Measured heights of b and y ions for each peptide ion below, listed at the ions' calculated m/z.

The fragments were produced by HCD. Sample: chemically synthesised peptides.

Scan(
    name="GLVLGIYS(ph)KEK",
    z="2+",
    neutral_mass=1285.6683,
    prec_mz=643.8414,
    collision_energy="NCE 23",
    mz=[1140.5701, 1116.5701, 1017.5016, 904.4176, 847.3961, 734.3121, 716.4341, 571.2487, 558.7886, 553.3708, 509.2545, 452.7124, 440.2867, 383.2653, 270.1812, 171.1128, 147.1128],
    rel_int=[18, 9, 42, 100, 17, 16, 10, 11, 47, 10, 54, 7, 11, 24, 90, 14, 12],
    ann=["b10", "y9", "y8", "y7", "y6", "y5", "b7", "y4", "y9²⁺", "b6", "y8²⁺", "y7²⁺", "b5", "b4", "b3", "b2", "y1"]
)

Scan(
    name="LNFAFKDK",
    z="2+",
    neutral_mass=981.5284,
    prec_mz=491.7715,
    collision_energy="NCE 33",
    mz=[869.4516, 836.4301, 755.4086, 608.3402, 537.3031, 446.2398, 435.2294, 390.2347, 378.2080, 375.2027, 262.1397, 228.1343, 147.1128],
    rel_int=[55, 5, 100, 69, 63, 3, 15, 37, 10, 13, 32, 79, 28],
    ann=["y7", "b7", "y6", "y5", "y4", "b4", "y7²⁺", "y3", "y6²⁺", "b3", "y2", "b2", "y1"]
)

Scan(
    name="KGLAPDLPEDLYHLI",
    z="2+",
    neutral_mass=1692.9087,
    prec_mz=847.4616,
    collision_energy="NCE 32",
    mz=[1565.8210, 1395.7155, 1324.6783, 1312.6783, 1227.6256, 1149.6150, 1112.5986, 1036.5310, 999.5146, 921.5040, 781.9143, 773.4192, 725.3723, 698.3614, 695.4086, 662.8428, 658.3923, 582.3246, 575.3112, 545.3082, 518.7691, 500.2609, 382.2449, 370.2449, 299.2078, 245.1860, 186.1237, 132.1019],
    rel_int=[2, 4, 35, 72, 4, 28, 13, 29, 27, 4, 33, 4, 100, 3, 35, 5, 12, 23, 10, 12, 13, 2, 66, 99, 18, 12, 6, 1],
    ann=["y14", "y12", "y11", "b12", "y10", "b11", "y9", "b10", "y8", "b9", "b14²⁺", "y6", "b13²⁺", "y12²⁺", "b7", "y11²⁺", "y5", "b6", "b11²⁺", "y4", "b10²⁺", "y8²⁺", "y3", "b4", "b3", "y2", "b2", "y1"]
)

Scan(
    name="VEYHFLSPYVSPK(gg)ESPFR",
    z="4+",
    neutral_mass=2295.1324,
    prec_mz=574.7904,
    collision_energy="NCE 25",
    mz=[1323.6692, 1322.6416, 1235.6095, 1160.6058, 1136.5411, 1061.5375, 974.5054, 884.4568, 876.4250, 810.9227, 789.3930, 754.3806, 733.0286, 710.8646, 690.0144, 676.3090, 662.3382, 661.8244, 635.6600, 635.3148, 626.6404, 618.3084, 597.6298, 580.8066, 568.7742, 531.2723, 529.2405, 506.2722, 503.2562, 487.7563, 487.2425, 474.2455, 438.7162, 419.2401, 395.2001, 338.6581, 322.1874, 253.6397, 229.1183, 210.1237, 175.1190],
    rel_int=[1, 1, 2, 3, 11, 12, 14, 4, 25, 2, 12, 14, 17, 58, 21, 9, 14, 6, 2, 24, 1, 7, 1, 14, 11, 41, 5, 22, 7, 100, 14, 43, 14, 18, 4, 3, 1, 1, 12, 3, 2],
    ann=["y10", "b11", "b10", "y9", "b9", "y8", "y7", "y14²⁺", "b7", "y13²⁺", "b6", "y12²⁺", "y17³⁺", "y11²⁺", "y16³⁺", "b5", "y10²⁺", "b11²⁺", "y15³⁺", "y5", "b15³⁺", "b10²⁺", "b14³⁺", "y9²⁺", "b9²⁺", "y8²⁺", "b4", "y4", "y12³⁺", "y7²⁺", "b8²⁺", "y11³⁺", "b7²⁺", "y3", "b6²⁺", "b5²⁺", "y2", "y4²⁺", "b2", "y3²⁺", "y1"]
)

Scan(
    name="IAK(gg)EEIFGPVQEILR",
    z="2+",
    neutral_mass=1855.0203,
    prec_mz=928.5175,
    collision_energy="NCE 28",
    mz=[1429.7686, 1300.7260, 1171.6833, 1058.5994, 1002.5255, 945.5040, 911.5309, 871.9754, 854.5094, 836.4568, 798.4356, 685.3515, 658.3882, 556.3090, 427.2664, 288.2030, 175.1190],
    rel_int=[32, 27, 27, 100, 16, 31, 91, 12, 27, 27, 31, 17, 6, 14, 29, 5, 8],
    ann=["y12", "y11", "y10", "y9", "b8", "b7", "y8", "y14²⁺", "y7", "y13²⁺", "b6", "b5", "y5", "b4", "b3", "y2", "y1"]
)

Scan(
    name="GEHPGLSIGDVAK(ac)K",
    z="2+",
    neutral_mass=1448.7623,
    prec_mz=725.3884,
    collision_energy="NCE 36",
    mz=[1133.5586, 1126.6466, 1062.5215, 1029.5939, 963.4531, 859.4883, 848.4261, 791.4046, 659.3723, 632.3564, 591.2885, 487.3239, 478.2045, 388.2554, 324.1302, 317.2183, 147.1128],
    rel_int=[11, 80, 10, 21, 30, 21, 5, 25, 35, 7, 18, 29, 8, 30, 100, 54, 65],
    ann=["b12", "y11", "b11", "y10", "b10", "y8", "b9", "b8", "y6", "y12²⁺", "b6", "y4", "b5", "y3", "b3", "y2", "y1"]
)

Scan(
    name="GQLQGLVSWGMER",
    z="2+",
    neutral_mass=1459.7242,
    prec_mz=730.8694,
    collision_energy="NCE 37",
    mz=[1275.6514, 1162.5674, 1034.5088, 977.4873, 864.4033, 765.3348, 678.3028, 492.2235, 304.1616, 299.1714, 186.0873, 175.1190],
    rel_int=[20, 32, 100, 19, 47, 69, 19, 17, 7, 33, 99, 46],
    ann=["y11", "y10", "y9", "y8", "y7", "y6", "y5", "y4", "y2", "b3", "b2", "y1"]
)

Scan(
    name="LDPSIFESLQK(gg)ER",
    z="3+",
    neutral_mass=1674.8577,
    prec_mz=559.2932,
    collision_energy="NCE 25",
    mz=[1150.5851, 1003.5167, 874.4741, 787.4421, 781.8941, 724.3806, 675.8542, 674.3580, 673.3555, 632.3382, 575.7962, 546.2994, 502.2620, 437.7407, 394.2247, 337.6826, 304.1616, 229.1183, 175.1190],
    rel_int=[5, 4, 6, 2, 9, 100, 4, 15, 1, 4, 5, 10, 1, 2, 2, 3, 4, 23, 2],
    ann=["y8", "y7", "y6", "y5", "y12²⁺", "y11²⁺", "y10²⁺", "y4", "b6", "y9²⁺", "y8²⁺", "y3", "y7²⁺", "y6²⁺", "y5²⁺", "y4²⁺", "y2", "b2", "y1"]
)

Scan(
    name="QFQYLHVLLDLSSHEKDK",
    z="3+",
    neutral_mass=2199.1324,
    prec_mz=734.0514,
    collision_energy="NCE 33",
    mz=[1383.7478, 1284.6794, 1171.5953, 1058.5112, 1036.5442, 963.0100, 943.4843, 898.9807, 830.4003, 760.9070, 743.3682, 729.3930, 692.3776, 656.3362, 642.8433, 586.3013, 529.7593, 519.2773, 472.2458, 409.2032, 404.1928, 390.2347, 276.1343, 262.1397, 147.1128],
    rel_int=[34, 73, 61, 80, 11, 34, 50, 36, 100, 75, 48, 11, 11, 36, 11, 14, 9, 16, 41, 16, 14, 18, 48, 52, 66],
    ann=["y12", "y11", "y10", "y9", "y17²⁺", "y16²⁺", "y8", "y15²⁺", "y7", "y13²⁺", "y6", "b12²⁺", "y12²⁺", "y5", "y11²⁺", "y10²⁺", "y9²⁺", "y4", "y8²⁺", "b6²⁺", "b3", "y3", "b2", "y2", "y1"]
)

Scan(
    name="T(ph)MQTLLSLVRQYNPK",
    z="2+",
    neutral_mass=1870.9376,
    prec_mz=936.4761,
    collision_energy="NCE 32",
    mz=[1431.8318, 1330.7842, 1217.7001, 1104.6160, 1017.5840, 904.4999, 845.9691, 805.4315, 780.4489, 716.4196, 358.2085, 244.1656, 147.1128],
    rel_int=[51, 39, 60, 75, 24, 24, 58, 24, 22, 21, 31, 100, 22],
    ann=["y12", "y11", "y10", "y9", "y8", "y7", "y14²⁺", "y6", "y13²⁺", "y12²⁺", "y3", "y2", "y1"]
)

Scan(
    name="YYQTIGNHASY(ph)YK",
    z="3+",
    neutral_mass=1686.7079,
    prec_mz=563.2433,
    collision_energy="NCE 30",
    mz=[1233.5300, 1132.4823, 1019.3983, 848.3339, 762.8296, 711.2750, 681.2979, 640.2378, 617.2686, 566.7448, 553.2058, 510.2028, 481.6920, 424.6706, 327.1339, 310.1761, 147.1128],
    rel_int=[18, 18, 73, 30, 54, 49, 8, 49, 100, 51, 10, 79, 9, 22, 32, 20, 39],
    ann=["y10", "y9", "y8", "y6", "y12²⁺", "y5", "y11²⁺", "y4", "y10²⁺", "y9²⁺", "y3", "y8²⁺", "y7²⁺", "y6²⁺", "b2", "y2", "y1"]
)